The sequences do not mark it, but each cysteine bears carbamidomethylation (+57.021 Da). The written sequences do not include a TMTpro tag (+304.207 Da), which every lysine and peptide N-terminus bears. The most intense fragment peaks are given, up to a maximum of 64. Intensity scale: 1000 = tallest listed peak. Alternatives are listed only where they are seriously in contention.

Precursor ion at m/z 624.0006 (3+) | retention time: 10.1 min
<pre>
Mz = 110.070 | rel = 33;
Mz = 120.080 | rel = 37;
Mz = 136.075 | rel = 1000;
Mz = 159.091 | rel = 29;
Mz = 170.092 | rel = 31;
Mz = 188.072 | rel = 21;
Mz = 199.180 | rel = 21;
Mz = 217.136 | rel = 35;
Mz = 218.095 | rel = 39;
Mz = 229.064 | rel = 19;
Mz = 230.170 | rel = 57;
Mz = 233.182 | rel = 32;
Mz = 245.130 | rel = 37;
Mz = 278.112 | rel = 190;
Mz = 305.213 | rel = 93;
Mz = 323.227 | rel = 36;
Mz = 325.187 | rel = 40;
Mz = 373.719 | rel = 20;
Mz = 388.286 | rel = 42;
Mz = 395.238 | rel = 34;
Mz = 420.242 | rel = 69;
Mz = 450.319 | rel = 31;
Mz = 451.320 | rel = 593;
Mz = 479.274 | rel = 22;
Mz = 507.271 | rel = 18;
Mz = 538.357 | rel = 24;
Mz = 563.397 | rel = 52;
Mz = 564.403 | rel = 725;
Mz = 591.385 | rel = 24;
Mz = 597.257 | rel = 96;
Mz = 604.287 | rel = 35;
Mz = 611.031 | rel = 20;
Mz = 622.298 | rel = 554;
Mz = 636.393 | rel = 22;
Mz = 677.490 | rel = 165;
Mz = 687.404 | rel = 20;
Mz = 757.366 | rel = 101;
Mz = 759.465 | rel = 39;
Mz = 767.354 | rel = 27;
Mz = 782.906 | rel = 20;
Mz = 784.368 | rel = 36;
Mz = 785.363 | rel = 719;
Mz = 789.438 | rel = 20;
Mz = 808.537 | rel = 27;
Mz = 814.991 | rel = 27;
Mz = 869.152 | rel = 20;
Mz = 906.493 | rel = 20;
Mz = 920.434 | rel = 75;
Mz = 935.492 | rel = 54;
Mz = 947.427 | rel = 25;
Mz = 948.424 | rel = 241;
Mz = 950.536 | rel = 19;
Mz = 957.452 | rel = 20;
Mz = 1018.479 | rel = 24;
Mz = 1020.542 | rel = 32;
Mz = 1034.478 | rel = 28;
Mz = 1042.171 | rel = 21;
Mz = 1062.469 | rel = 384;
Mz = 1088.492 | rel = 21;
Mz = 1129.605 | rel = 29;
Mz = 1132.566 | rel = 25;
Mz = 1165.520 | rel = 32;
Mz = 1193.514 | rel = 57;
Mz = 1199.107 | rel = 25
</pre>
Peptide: DSDYYNMLLK (prob. 99%)
Monoisotopic mass: 1868.9839 Da
Error: -2.1 ppm
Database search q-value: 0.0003
Source protein: AP-2 complex subunit beta (AP2B1, P63010)
Position in protein: 273-282
Organism: Homo sapiens
Observed mass: 1868.980 Da
What each peak is: 451.320 (y1), 564.403 (y2), 677.490 (y3), 808.537 (y4), 420.242 (b1), 507.271 (b2), 622.298 (b3), 785.363 (b4), 948.424 (b5), 1062.469 (b6), 1193.514 (b7), 604.287 (b3-H2O), 767.354 (b4-H2O), 479.274 (a2), 757.366 (a4), 920.434 (a5), 1034.478 (a6), 1165.520 (a7), 935.492 (precursor++), 217.136 (internal-ML-CO), 245.130 (internal-ML), 278.112 (internal-YN), 136.075 (imm. Y), 305.213 (intact tag)

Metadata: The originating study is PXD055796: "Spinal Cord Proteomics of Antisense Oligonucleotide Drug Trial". Sample from Homo sapiens. Experimental condition: run type: fraction series; material: spinal cord tissue; extract: high-pH reversed-phase peptide fraction; fraction: 87. The peptides come from proteins digested with trypsin. Precursors were fragmented using HCD; instrument: Orbitrap Astral.